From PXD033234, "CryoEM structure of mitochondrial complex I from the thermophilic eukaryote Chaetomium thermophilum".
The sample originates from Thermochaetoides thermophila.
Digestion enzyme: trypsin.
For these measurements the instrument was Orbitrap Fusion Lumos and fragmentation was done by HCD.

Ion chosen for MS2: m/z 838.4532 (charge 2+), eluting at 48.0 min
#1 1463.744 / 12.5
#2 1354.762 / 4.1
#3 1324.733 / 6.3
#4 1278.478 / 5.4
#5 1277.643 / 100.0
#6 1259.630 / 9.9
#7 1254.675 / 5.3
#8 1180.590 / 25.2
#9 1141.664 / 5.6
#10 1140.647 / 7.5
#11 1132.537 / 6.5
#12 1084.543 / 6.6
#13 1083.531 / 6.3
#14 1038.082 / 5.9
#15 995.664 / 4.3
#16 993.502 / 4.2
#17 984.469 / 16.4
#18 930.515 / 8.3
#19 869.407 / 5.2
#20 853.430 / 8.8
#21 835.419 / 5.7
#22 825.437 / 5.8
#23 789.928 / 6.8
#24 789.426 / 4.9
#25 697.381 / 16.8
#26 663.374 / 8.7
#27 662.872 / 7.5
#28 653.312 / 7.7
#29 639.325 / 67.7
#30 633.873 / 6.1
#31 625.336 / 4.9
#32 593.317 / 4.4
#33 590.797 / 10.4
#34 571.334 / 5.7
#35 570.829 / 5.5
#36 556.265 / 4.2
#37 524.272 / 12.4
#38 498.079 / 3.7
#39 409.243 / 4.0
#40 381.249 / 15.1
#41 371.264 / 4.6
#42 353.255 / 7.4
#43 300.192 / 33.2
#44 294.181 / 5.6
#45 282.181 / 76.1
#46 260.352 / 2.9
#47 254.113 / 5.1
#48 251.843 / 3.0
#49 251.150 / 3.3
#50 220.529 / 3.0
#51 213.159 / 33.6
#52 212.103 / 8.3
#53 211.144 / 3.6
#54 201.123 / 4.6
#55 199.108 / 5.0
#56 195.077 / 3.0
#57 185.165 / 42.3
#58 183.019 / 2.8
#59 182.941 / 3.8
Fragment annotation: 294.181 y2 | 625.336 y5 | 869.407 y7 | 1083.531 y9 | 1180.590 y10 | 590.797 y10 2+ | 1277.643 y11 | 639.325 y11 2+ | 1463.744 y13 | 213.159 b2 | 300.192 b3 | 1259.630 y11-H2O | 282.181 b3-H2O | 381.249 b4-H2O | 185.165 a2 | 199.108 internal PT | 201.123 internal IS | 409.243 internal PPTL | 524.272 internal PPTLD | 556.265 internal PTLDE | 653.312 internal PPTLDE | 1084.543 y9 13C
Possible identities:
1. VISVPPTLDESLMFK (prob. 0.99)
Modifications: none
Error: +1.0 ppm
Intensity explained: 69%
Bonds covered: 8 of 14
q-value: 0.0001
Protein match: Endoplasmic oxidoreductin-1 (CTHT_0058530, G0SCV7)
Location: 382-396
Species: Chaetomium thermophilum
Measured neutral mass: 1674.892 Da
Residues the ladder does not order: V1-I2, T7-L8, D9-E10, S11-M13, F14-K15